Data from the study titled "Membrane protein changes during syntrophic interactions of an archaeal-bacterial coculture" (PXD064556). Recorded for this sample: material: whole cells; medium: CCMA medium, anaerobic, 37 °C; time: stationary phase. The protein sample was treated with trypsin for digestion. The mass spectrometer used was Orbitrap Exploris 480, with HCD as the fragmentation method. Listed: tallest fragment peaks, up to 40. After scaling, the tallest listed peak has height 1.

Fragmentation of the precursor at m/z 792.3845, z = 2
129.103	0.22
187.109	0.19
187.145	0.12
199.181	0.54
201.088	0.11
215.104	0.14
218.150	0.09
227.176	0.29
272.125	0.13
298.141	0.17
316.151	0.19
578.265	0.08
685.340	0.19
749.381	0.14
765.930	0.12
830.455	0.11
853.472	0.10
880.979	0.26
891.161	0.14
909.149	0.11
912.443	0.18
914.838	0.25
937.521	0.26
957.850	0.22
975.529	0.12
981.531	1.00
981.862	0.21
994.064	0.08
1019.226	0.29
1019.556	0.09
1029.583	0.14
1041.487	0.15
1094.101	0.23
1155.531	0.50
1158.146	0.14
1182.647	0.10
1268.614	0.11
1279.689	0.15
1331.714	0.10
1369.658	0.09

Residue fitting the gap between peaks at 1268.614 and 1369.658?
The distance between the peaks is 101.044, which fits the residue mass of threonine (T), 101.048.

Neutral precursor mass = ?
1582.754 Da [(m/z − 1.00728) × 2].

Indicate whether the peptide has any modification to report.
No, there is none to report.

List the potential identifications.
1) DVTINEYWMEKR (secure, 99%)

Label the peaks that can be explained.
a2 (187.109) | b2 (215.104) | b3-H2O (298.141) | b3 (316.151) | y8 2+ (578.265) | y10 2+ (685.340) | y5 (749.381) | y6 (912.443) | y7 (1041.487) | y8 (1155.531) | y9 (1268.614) | y10 (1369.658)